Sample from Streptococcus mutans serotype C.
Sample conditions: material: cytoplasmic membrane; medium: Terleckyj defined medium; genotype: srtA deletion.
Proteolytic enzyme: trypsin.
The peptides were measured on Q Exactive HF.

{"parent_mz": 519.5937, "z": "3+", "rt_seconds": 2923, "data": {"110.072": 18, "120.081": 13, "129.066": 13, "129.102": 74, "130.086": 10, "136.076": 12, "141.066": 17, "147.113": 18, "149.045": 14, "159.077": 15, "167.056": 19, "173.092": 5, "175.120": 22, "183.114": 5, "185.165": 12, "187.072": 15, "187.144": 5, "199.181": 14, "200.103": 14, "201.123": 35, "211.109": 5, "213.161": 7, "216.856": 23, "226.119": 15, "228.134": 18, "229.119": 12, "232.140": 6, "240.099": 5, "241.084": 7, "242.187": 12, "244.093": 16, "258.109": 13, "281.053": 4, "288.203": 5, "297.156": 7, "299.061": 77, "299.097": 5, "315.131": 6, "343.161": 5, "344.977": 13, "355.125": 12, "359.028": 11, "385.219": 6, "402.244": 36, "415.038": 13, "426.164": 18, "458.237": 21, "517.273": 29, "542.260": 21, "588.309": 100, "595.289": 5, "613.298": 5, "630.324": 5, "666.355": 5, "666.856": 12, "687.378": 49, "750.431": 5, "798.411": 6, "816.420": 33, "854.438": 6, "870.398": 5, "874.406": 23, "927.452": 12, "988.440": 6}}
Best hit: VQGEGAAQEVADNIR (99%)
Mods: none; Calculated mass: 1555.7590 Da; Mass error: +0.1 ppm; Matched intensity: 39%; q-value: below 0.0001; Protein: Exodeoxyribonuclease 7 large subunit (xseA, Q8DVB5); Species: Streptococcus mutans; Residues the ladder does not order: V1-Q2, G3-A6
Interpreted peaks:
175.120  y1
200.103  internal GAA
211.109  b2-NH3
228.134  b2
240.099  internal EGA-H2O
244.093  internal GEG
258.109  internal EGA
288.203  y2
315.131  internal QGE
343.161  internal DNI
385.219  y3-NH3
402.244  y3
517.273  y4
542.260  b6
588.309  y5
595.289  b7-H2O
613.298  b7
687.378  y6
798.411  y7-H2O
816.420  y7
870.398  b9
927.452  y8-NH3